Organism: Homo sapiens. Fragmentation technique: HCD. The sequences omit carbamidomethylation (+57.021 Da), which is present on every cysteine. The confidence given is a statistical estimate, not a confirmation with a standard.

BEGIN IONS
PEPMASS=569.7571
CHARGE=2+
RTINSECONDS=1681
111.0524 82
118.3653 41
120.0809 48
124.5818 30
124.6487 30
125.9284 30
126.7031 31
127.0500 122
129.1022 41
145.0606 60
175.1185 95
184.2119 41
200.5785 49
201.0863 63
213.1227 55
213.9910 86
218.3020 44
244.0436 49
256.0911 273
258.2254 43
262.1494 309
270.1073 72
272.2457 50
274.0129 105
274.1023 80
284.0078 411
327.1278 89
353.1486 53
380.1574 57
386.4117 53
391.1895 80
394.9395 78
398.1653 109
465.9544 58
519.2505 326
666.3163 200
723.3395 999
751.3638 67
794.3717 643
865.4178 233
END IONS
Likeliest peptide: GSEAAGFQESR
Posterior probability: 99%
Other possibilities: none
Modifications: none; Elemental formula: C46H71N15O19; Monoisotopic mass: 1137.5051 Da; Precursor error: -4.8 ppm; Share of listed intensity explained: 69%; Bond coverage: 9 of 10; From protein: Transmembrane protein 204 (TMEM204, Q9BSN7); Taxon: Homo sapiens; Measured neutral mass: 1137.500 Da
Annotation:
120.0809	Imm-F
127.0500	b2-H2O
145.0606	b2
175.1185	y1
201.0863	int(EA)
256.0911	b3-H2O
262.1494	y2
274.1023	b3
327.1278	b4-H2O
391.1895	y3
398.1653	b5-H2O
519.2505	y4
666.3163	y5
723.3395	y6
794.3717	y7
865.4178	y8